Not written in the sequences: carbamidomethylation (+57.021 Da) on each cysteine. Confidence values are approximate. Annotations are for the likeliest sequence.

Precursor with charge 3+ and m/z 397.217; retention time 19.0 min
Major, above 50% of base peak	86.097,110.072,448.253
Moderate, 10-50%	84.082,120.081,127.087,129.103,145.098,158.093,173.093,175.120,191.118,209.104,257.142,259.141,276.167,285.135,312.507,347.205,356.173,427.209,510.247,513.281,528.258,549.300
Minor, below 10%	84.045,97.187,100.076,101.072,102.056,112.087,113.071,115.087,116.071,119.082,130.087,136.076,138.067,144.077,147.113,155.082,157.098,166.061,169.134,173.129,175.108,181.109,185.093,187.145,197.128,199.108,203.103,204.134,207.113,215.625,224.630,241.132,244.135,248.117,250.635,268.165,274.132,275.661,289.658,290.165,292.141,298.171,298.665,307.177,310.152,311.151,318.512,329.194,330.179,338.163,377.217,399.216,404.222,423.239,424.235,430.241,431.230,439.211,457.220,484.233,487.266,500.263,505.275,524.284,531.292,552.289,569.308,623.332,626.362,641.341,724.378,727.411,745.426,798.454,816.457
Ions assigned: y1 +R 175.120, y2 +T 276.167, y3 +A 347.205, y4 +T 448.253, y4 2+ 224.630, y5 +T 549.300, b3 +AFH 356.173, b4 +A 427.209, b5 +T 528.258, b6 +L 641.341, y1-NH3 158.093, y2-NH3 259.141, y3-H2O 329.194, y3-NH3 330.179, y4-H2O 430.241, y4-NH3 431.230, y4-H2O 2+ 215.625, y5-H2O 531.292, y7-H2O 745.426, y8-H2O 816.457, b3-H2O 338.163, b5-H2O 510.247, b6-H2O 623.332, b7-H2O 724.378, a2 191.118, a4 399.216, a5 500.263, int AT-CO 145.098, int AT-H2O 155.082, int AT 173.093, int TT-CO 175.108, int HA-CO 181.109, int TT-H2O 185.093, int TT 203.103, int HA 209.104, int FH-CO 257.142, int FH 285.135, int HAT-H2O 292.141, int HAT 310.152, int HATL 423.239, int FHAT 457.220, L/I immonium 86.097, H immonium 110.072, R-NH3 immonium 112.087, F immonium 120.081
Top hit: AFHATLTTATR, 0.99
Modified residues: none
Formula: C52H84N16O16
Calculated monoisotopic mass: 1188.6251 Da
Matched intensity: 72%
Cleavages seen: 8 of 10
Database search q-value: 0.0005
Residues whose order the peaks leave open: A1-H3

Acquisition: Proteins were cut into peptides with trypsin. Mass spectrometer: Q Exactive HF.